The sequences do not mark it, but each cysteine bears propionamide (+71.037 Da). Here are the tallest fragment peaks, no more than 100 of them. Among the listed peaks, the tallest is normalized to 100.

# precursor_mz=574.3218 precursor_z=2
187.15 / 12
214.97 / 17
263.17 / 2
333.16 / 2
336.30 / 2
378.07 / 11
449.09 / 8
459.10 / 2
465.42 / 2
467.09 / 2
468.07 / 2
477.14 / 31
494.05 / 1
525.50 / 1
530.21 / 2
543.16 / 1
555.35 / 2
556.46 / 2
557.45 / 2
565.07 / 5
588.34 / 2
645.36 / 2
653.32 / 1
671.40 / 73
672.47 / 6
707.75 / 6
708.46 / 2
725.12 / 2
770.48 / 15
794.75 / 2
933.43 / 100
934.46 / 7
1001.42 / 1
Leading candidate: TIYVPAGDIAK - 99%
Mods: none
Chemical formula: C53H86N12O16
Mass error: +0.5 ppm
Intensity explained: 88%
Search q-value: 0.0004
Source protein: 2-oxoacid:ferredoxin oxidoreductase subunit gamma (CPZ25_019430, A0A4P9CCN2)
Taxon: Eubacterium maltosivorans
Stretches of unproven order: T1-I2, P5-K11
Assignments:
187.15 a2
214.97 b2
378.07 b3
449.09 a4
459.10 b4-H2O
477.14 b4
565.07 parent-H2O++
671.40 y7
672.47 y7 13C
770.48 y8
933.43 y9
934.46 y9 13C

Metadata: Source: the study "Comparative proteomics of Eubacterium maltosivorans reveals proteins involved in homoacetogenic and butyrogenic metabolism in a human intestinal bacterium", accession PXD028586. The sample was prepared from Eubacterium maltosivorans. Conditions of this sample: material: cells; time: late exponential phase. Proteins were digested with trypsin. MS/MS on LTQ Orbitrap, fragmentation by CID. Expect fragment mass errors of up to 0.5 m/z.